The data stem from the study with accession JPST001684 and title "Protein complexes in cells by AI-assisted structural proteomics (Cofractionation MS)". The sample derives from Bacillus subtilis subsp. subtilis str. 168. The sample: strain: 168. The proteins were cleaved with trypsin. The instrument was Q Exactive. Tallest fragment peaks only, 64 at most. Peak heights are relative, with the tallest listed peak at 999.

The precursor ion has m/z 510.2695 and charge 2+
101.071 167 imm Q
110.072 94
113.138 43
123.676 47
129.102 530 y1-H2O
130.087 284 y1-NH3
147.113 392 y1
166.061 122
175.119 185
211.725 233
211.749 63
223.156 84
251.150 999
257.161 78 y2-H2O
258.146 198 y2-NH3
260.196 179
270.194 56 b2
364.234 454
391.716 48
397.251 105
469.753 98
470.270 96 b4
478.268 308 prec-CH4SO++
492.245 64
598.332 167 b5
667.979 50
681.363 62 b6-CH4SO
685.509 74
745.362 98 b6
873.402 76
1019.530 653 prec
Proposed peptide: IREAQM(ox)QK
Chance of being right: 0.99
Modified residues: oxidation on M6; Molecular formula: C41H74N14O14S; Error: +1.5 ppm; Share of listed intensity explained: 51%; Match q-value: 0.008; Neutral mass: 1018.524 Da